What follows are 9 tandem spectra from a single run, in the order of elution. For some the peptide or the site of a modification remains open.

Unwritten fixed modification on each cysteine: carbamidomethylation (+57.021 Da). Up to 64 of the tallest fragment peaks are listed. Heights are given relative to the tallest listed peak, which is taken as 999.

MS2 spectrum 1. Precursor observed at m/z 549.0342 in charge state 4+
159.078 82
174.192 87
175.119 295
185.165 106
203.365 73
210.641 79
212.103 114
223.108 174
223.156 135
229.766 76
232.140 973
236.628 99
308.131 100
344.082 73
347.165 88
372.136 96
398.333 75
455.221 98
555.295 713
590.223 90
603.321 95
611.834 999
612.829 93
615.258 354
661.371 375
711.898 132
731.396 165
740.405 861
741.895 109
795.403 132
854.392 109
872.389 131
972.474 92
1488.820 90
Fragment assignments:
  175.119 y1 +R
  232.140 y2 +G
  347.165 y3 +D
  795.403 y7
  555.295 y10²⁺ +ASR
  611.834 y11²⁺ +L
  661.371 y12²⁺ +V
  711.898 y13²⁺ +T
  740.405 y14²⁺ +G
  455.221 b4
  615.258 b5 +C
  308.131 b5²⁺
  872.389 b8 +VGT
  603.321 y11-NH3²⁺
  731.396 y14-H2O²⁺
  854.392 b8-H2O
  972.474 b18-H2O²⁺
  159.078 int. GT
  212.103 int. PN
  372.136 int. PNC
Proposed sequence: KDPNCVGTVLASRPHTLDGR
Match probability: 99%
Other candidates: none close
Mass error: -2.0 ppm
Cleavages seen: 11 of 19
Neutral mass: 2192.108 Da

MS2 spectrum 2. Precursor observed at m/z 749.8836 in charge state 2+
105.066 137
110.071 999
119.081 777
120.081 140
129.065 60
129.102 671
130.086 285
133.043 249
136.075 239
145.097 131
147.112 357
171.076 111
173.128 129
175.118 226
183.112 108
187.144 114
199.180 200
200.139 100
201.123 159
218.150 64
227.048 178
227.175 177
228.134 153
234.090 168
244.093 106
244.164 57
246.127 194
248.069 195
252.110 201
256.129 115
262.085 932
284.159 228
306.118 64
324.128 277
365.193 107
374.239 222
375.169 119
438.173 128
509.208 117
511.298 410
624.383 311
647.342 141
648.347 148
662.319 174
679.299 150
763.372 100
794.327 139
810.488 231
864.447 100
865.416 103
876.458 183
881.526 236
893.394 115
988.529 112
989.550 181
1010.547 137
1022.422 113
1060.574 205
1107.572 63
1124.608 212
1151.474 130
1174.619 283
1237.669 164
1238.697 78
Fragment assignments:
  147.112 y1 +K
  374.239 y3 +NL
  511.298 y4 +H
  624.383 y5 +L
  810.488 y7 +SV
  881.526 y8 +A
  1010.547 y9 +E
  1124.608 y10 +N
  1237.669 y11 +L
  262.085 b2 +TC
  375.169 b3 +L
  129.102 y1-H2O
  130.086 y1-NH3
  1107.572 y10-NH3
  234.090 a2
  365.193 int. LHN
  110.071 imm H
  133.043 imm C(cam)
Proposed sequence: TCLNEASVLHNLK
Match probability: 99%
Other candidates: none close
Mass error: -5.5 ppm
Cleavages seen: 9 of 12
Neutral mass: 1497.753 Da

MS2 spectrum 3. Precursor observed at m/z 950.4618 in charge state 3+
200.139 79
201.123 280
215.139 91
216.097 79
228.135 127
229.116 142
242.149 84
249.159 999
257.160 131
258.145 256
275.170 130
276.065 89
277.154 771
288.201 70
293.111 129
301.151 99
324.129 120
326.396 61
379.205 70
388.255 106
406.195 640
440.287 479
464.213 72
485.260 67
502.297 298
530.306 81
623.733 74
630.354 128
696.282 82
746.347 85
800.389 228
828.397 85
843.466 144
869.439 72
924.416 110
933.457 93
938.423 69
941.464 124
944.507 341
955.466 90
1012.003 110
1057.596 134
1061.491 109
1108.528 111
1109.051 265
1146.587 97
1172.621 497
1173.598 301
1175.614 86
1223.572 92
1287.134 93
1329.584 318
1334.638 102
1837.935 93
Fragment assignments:
  275.170 y2 +QK
  388.255 y3 +L
  502.297 y4 +N
  630.354 y5 +Q
  843.466 y7 +NV
  944.507 y8 +T
  1057.596 y9 +L
  1172.621 y10 +D
  1287.134 y23²⁺
  277.154 b2 +LY
  406.195 b3 +E
  941.464 b8
  1329.584 b12
  257.160 y2-H2O
  258.145 y2-NH3
  249.159 a2
  200.139 int. VQ-CO
  201.123 int. EV-CO
  215.139 int. LT
  216.097 int. TN
  228.135 int. VQ
  229.116 int. EV
  242.149 int. LQ
  293.111 int. YE
  301.151 int. GKD
  324.129 int. EGH
  379.205 int. GHLA
  464.213 int. DYGK
Proposed sequence: LYEVEGHLASDDYGKDLTNVQNLQK
Match probability: 90%
Other candidates: none close
Mass error: -8.5 ppm
Cleavages seen: 12 of 24
Neutral mass: 2848.364 Da

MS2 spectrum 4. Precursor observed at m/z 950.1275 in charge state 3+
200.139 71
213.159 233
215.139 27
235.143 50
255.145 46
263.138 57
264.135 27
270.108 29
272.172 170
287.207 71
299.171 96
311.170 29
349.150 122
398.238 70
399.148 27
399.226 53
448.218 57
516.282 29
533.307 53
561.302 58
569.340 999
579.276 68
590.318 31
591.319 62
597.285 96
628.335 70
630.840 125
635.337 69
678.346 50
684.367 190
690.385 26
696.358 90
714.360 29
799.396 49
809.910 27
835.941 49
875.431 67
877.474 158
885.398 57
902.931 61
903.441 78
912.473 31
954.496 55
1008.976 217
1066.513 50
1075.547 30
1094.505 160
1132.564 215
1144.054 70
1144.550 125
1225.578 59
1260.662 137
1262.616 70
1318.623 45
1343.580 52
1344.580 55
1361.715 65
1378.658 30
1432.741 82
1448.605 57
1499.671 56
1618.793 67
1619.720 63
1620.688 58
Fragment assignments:
  272.172 y2 +PR
  569.340 y5 +PTV
  684.367 y6 +D
  799.396 y7 +D
  912.473 y8 +L
  1075.547 y9 +Y
  1132.564 y10 +G
  1260.662 y11 +K
  630.840 y11²⁺
  1361.715 y12 +T
  1432.741 y13 +A
  1618.793 y15 +GE
  809.910 y15²⁺
  902.931 y17²⁺ +GE
  1008.976 y19²⁺ +PD
  1094.505 y21²⁺ +GN
  1144.054 y22²⁺ +V
  1225.578 y23²⁺ +Y
  213.159 b2 +VL
  398.238 b4 +GQ
  561.302 b5 +Y
  255.145 y2-NH3
  533.307 a5
  235.143 int. YV-CO
  263.138 int. YV
  270.108 int. PDG
  299.171 int. LGQ
  349.150 int. GQY
  399.148 int. PDGE
  448.218 int. GQYV
  1144.550 y22²⁺+i
Proposed sequence: VLGQYVGNPDGEGEATKGYLDDPTVPR picked at isotope +1
Match probability: 90%
Other candidates: none close
Cleavages seen: 17 of 26
Neutral mass: 2847.361 Da (M+1 peak)

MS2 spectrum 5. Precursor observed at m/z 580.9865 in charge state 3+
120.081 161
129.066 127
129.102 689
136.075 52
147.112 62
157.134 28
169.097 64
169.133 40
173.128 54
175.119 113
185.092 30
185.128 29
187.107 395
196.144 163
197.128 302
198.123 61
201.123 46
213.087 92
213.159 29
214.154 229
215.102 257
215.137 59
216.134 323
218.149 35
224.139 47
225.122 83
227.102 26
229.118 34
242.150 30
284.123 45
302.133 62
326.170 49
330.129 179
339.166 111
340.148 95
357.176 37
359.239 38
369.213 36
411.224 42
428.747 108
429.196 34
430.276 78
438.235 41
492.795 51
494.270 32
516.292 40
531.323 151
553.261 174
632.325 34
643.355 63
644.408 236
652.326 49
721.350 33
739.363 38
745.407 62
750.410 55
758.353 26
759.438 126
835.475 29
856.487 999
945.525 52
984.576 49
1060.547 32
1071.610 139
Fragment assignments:
  175.119 y1 +R
  359.239 y3 +AL
  430.276 y4 +A
  531.323 y5 +T
  644.408 y6 +L
  759.438 y7 +D
  856.487 y8 +P
  428.747 y8²⁺
  984.576 y9 +K
  492.795 y9²⁺
  1071.610 y10 +S
  643.355 y12²⁺ +DV
  750.410 y14²⁺ +DV
  242.150 b2 +QI
  357.176 b3 +D
  224.139 b2-H2O
  225.122 b2-NH3
  339.166 b3-H2O
  340.148 b3-NH3
  438.235 b4-H2O
  553.261 b5-H2O
  652.326 b6-H2O
  739.363 b7-H2O
  214.154 a2
  157.134 int. AL-CO
  169.097 int. VS-H2O
  185.092 int. PD-CO
  185.128 int. AL
  187.107 int. VS
  197.128 int. LT-H2O
  198.123 int. SK-H2O
  201.123 int. ID-CO
  213.087 int. PD
  215.102 int. DV
  215.137 int. LT
  216.134 int. SK
  229.118 int. ID
  284.123 int. DVS-H2O
  302.133 int. DVS
  326.170 int. PDL
  330.129 int. DVD
  429.196 int. DVDV
Proposed sequence: QIDVDVSKPDLTAALR
Match probability: 99%
Other candidates: none close
Mass error: -2.3 ppm
Cleavages seen: 12 of 15
Neutral mass: 1739.938 Da

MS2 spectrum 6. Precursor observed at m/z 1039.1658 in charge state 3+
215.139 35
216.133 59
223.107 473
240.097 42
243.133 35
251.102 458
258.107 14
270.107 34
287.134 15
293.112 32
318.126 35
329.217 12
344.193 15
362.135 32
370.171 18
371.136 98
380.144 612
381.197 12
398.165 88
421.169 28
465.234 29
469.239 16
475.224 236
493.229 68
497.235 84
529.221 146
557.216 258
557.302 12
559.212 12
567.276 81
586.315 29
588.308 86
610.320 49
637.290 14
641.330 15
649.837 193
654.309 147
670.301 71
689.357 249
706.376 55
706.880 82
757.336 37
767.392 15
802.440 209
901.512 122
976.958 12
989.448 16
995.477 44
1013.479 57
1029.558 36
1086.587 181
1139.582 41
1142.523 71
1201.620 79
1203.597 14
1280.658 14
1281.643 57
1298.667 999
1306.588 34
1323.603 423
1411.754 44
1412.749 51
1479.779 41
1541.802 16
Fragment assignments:
  475.224 y4
  588.308 y5 +I
  689.357 y6 +T
  802.440 y7 +I
  901.512 y8 +V
  1029.558 y9 +Q
  1086.587 y10 +G
  1201.620 y11 +D
  1298.667 y12 +P
  649.837 y12²⁺
  1411.754 y13 +L
  706.376 y13²⁺
  287.134 y2-NH3
  1280.658 y12-H2O
  1281.643 y12-NH3
  641.330 y12-NH3²⁺
  270.107 int. PDG
  362.135 int. SYE-H2O
  380.144 int. SYE
  398.165 int. PDGQ
  493.229 int. SYEL
  497.235 int. PDGQV
  610.320 int. PDGQVI
  706.880 y13²⁺+i
  1412.749 y13+i
Proposed sequence: EMAM(+15.99)AASSSSVEKSYELPDGQVITIGNER
Match probability: 80%
Other candidates: EM(+15.99)AMAASSSSVEKSYELPDGQVITIGNER (confidence 10%)
Positional isomers that this scan does not fully resolve.
Neutral mass: 3114.476 Da

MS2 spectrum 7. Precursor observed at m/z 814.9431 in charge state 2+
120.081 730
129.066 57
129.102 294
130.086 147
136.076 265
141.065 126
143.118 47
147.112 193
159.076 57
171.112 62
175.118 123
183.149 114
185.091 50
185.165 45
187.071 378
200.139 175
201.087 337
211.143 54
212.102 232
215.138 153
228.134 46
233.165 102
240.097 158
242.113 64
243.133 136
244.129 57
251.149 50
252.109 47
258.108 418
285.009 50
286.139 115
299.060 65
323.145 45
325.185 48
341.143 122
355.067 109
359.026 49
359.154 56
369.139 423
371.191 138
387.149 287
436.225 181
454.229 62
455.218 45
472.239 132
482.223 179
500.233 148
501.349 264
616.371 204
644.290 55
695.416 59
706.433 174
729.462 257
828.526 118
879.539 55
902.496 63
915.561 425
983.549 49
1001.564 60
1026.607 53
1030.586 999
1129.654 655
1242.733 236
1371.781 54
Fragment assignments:
  147.112 y1 +K
  501.349 y4 +VVR
  616.371 y5 +D
  729.462 y6 +L
  828.526 y7 +V
  915.561 y8 +S
  1030.586 y9 +D
  1129.654 y10 +V
  1242.733 y11 +L
  1371.781 y12 +E
  187.071 b2 +EG
  258.108 b3 +A
  387.149 b4 +E
  500.233 b5 +L
  129.102 y1-H2O
  130.086 y1-NH3
  240.097 b3-H2O
  369.139 b4-H2O
  482.223 b5-H2O
  159.076 a2
  359.154 a4
  472.239 a5
  129.066 int. GA
  201.087 int. AE
  215.138 int. EL-CO
  243.133 int. EL
  371.191 int. GAEL
Proposed sequence: EGAELVDSVLDVVRK
Match probability: 99%
Other candidates: none close
Mass error: -4.0 ppm
Cleavages seen: 11 of 14
Neutral mass: 1627.872 Da

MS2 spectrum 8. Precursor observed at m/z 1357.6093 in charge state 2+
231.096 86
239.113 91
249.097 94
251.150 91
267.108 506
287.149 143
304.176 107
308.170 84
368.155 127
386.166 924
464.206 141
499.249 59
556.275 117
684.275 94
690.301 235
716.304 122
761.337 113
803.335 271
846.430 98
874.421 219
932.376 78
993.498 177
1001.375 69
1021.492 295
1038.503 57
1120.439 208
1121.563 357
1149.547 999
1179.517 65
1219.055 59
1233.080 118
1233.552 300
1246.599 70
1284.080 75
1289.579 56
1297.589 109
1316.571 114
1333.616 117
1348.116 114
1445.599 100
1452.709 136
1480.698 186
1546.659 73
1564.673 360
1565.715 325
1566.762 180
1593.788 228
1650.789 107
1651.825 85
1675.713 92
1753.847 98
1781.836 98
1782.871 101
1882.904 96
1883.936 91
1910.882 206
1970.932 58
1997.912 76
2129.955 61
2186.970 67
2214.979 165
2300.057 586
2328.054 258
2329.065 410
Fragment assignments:
  386.166 y3 +HET
  499.249 y4 +I
  556.275 y5 +G
  716.304 y6 +C
  803.335 y7 +S
  932.376 y8 +E
  1120.439 y10 +GM
  1564.673 y14
  304.176 b2 +FR
  464.206 b3 +C
  690.301 b5 +PE
  761.337 b6 +A
  874.421 b7 +L
  1021.492 b8 +F
  1149.547 b9 +Q
  1246.599 b10 +P
  1333.616 b11 +S
  1480.698 b12 +F
  1593.788 b13 +L
  1650.789 b14 +G
  1781.836 b15 +M
  1910.882 b16 +E
  1997.912 b17 +S
  2214.979 b19 +CG
  2328.054 b20 +I
  1297.589 b22²⁺ +HE
  231.096 y2-H2O
  368.155 y3-H2O
  1546.659 y14-H2O
  1675.713 y15-NH3
  287.149 b2-NH3
  846.430 a7
  993.498 a8
  1452.709 a12
  1753.847 a15
  1882.904 a16
  2186.970 a19
  2300.057 a20
  1348.116 precursor-H2O²⁺
  239.113 int. HE-CO
  249.097 int. HE-H2O
  251.150 int. IH
  267.108 int. HE
  308.170 int. GIH
  2329.065 b20+i
Proposed sequence: FRCPEALFQPSFLGMESCGIHET picked at isotope +1
Match probability: 90%
Other candidates: none close
Cleavages seen: 19 of 22
Neutral mass: 2713.204 Da (M+1 peak)

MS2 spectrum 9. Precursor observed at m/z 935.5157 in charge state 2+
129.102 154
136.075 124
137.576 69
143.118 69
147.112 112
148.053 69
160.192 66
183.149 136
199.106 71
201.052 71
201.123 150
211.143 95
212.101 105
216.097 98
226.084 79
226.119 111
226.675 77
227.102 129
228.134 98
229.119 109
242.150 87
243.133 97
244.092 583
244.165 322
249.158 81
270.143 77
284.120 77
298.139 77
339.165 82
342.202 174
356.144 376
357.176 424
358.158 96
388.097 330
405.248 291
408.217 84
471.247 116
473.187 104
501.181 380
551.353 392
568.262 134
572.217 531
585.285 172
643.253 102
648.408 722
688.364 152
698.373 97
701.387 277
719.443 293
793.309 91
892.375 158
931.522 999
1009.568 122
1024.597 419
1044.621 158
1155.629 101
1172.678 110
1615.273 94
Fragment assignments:
  147.112 y1 +K
  244.165 y2 +P
  551.353 y5 +PPI
  648.408 y6 +P
  719.443 y7 +A
  931.522 y9 +PD
  1044.621 y10 +I
  1172.678 y11 +Q
  229.119 b2 +LD
  342.202 b3 +L
  471.247 b4 +E
  585.285 b5 +N
  698.373 b6 +I
  129.102 y1-H2O
  1155.629 y11-NH3
  568.262 b5-NH3
  201.123 a2
  339.165 int. LEN-H2O
  357.176 int. LEN
  358.158 int. DLE
  405.248 int. PPPI
Proposed sequence: LDLENIQIPDAPPPIPK
Match probability: 99%
Other candidates: none close
Mass error: -4.2 ppm
Cleavages seen: 12 of 16
Neutral mass: 1869.017 Da

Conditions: The biological source of the sample is Homo sapiens. Experimental condition: clinical group: rheumatoid arthritis; material: CD14+ monocytes; treatment: tocilizumab; time: 4 months; method: LC-MS/MS Q Exactive. Dissociation method: HCD.